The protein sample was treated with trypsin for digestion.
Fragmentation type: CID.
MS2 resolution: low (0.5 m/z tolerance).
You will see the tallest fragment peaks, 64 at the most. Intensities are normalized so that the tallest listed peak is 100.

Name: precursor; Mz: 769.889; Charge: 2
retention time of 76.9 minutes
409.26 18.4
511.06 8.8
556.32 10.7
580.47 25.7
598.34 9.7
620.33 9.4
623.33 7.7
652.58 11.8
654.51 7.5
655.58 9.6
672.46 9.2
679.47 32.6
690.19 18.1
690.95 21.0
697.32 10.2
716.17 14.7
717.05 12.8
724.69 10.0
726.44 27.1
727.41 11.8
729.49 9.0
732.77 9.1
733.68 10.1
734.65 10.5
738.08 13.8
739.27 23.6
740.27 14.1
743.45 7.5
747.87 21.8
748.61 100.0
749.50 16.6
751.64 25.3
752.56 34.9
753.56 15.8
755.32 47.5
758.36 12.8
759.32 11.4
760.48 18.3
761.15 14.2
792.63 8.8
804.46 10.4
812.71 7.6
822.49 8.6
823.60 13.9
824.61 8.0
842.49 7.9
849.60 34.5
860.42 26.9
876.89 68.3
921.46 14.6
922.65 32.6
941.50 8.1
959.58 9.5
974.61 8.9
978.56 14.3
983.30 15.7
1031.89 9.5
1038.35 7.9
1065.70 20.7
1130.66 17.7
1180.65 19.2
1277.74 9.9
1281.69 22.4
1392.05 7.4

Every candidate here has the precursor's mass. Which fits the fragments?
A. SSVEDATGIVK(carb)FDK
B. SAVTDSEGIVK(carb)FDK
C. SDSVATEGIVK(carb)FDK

B

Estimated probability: 90%
Peak annotations:
409.26,y3
580.47,y4
679.47,y5
792.63,y6
849.60,y7
978.56,y8
1065.70,y9
1180.65,y10
1281.69,y11
690.95,y12^2+
726.44,y13^2+
860.42,b9
959.58,b10
1130.66,b11
1277.74,b12
842.49,b9-H2O
941.50,b10-H2O
761.15,parent-H2O^2+